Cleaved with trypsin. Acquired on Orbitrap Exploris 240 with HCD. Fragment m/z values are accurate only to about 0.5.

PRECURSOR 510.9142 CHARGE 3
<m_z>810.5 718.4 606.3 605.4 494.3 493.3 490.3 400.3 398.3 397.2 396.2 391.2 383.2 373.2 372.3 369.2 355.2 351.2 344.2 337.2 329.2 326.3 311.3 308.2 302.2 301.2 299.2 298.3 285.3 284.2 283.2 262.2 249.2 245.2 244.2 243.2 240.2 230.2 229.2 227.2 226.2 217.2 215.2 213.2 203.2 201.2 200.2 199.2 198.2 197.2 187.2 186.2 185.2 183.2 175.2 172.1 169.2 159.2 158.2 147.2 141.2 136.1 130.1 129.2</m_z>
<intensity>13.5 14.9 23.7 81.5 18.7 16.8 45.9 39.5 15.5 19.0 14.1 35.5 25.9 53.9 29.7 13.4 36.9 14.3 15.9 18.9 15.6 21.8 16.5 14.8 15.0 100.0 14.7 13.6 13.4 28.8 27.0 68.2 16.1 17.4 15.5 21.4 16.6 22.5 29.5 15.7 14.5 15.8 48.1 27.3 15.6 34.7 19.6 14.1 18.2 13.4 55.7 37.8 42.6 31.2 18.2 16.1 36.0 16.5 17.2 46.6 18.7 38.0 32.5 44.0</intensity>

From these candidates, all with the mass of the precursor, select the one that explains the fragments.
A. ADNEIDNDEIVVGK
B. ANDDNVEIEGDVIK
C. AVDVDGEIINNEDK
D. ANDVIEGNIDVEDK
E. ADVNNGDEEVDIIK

D, which is ANDVIEGNIDVEDK. Counting the matched b and y ions gives 5 for A, 4 for B, 3 for C, 10 for D and 6 for E.

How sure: 0.99
Fragment assignments:
129.2 → y1-H2O
147.2 → y1
158.2 → a2
169.2 → b2-NH3
245.2 → y2-NH3
262.2 → y2
283.2 → b3-H2O
301.2 → b3
372.3 → a4
383.2 → b4-NH3
391.2 → y3
400.3 → b4
490.3 → y4
605.4 → y5
606.3 → y5 isotope
718.4 → y6